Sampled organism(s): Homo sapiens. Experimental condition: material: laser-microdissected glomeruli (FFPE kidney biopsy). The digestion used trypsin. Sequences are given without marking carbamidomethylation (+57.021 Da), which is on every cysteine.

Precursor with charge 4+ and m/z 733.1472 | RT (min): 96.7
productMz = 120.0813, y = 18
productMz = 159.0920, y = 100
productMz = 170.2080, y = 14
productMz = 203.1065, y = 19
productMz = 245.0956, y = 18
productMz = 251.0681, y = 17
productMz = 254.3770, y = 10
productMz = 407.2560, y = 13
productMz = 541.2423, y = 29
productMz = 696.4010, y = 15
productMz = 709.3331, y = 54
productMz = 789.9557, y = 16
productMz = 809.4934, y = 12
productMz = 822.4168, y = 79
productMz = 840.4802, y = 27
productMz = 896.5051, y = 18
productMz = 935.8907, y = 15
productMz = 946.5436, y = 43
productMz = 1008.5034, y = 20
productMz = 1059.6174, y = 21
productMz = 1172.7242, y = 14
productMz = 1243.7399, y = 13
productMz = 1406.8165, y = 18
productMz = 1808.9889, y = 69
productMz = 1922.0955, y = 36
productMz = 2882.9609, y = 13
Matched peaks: 696.4010 -> y6; 809.4934 -> y7; 946.5436 -> y8; 1059.6174 -> y9; 1172.7242 -> y10; 1243.7399 -> y11; 1406.8165 -> y12; 789.9557 -> y14++; 840.4802 -> y15++; 1808.9889 -> y16; 1922.0955 -> y17; 245.0956 -> b2; 541.2423 -> b5; 709.3331 -> b7; 822.4168 -> b8; 1008.5034 -> b9; 159.0920 -> immonium W
Top hit: PM[+15.9949]PQAPALWIETTAYALLHLLLHEGK - 0.70 or P[+15.9949]MPQAPALWIETTAYALLHLLLHEGK - 0.30
Neutral mass: 2928.560 Da